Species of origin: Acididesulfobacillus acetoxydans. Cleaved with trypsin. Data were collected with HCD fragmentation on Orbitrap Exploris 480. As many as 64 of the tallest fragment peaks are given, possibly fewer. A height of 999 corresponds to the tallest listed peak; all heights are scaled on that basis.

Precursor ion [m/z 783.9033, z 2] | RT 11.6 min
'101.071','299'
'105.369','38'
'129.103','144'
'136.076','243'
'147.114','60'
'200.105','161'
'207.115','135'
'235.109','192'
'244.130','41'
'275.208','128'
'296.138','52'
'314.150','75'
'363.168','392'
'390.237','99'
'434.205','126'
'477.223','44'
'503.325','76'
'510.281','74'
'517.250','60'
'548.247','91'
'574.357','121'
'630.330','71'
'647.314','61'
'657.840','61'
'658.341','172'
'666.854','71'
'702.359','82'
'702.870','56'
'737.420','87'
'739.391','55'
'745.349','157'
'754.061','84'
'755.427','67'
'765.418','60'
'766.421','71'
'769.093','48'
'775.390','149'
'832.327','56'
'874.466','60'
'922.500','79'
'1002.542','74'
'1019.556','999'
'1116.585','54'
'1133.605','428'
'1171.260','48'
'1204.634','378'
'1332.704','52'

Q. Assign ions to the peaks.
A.
mz,ion
101.07,Imm-Q
129.10,y1-H2O
136.08,Imm-Y
147.11,y1
200.11,int. AQ
207.12,a2
235.11,b2
244.13,int. DK
275.21,y2
314.15,int. QAN
363.17,b3
390.24,y3
434.21,b4
503.33,y4
510.28,y9++
548.25,b5
574.36,y5
630.33,int. PNAYAI
657.84,y12-H2O++
658.34,y12-NH3++
666.85,y12++
702.36,y13++
737.42,y6
775.39,p-NH3++
922.50,y8
1002.54,y9-NH3
1019.56,y9
1116.59,y10-NH3
1133.61,y10
1204.63,y11
1332.70,y12

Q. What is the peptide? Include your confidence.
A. YAQANPNAYAIDKK (confidence 0.99)

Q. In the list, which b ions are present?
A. b2, b3, b4 and b5.

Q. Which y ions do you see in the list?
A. y1, y2, y3, y4, y5, y6, y8, y9, y10, y11, y12 and y13.

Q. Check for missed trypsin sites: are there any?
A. Uncut after K13; total 1.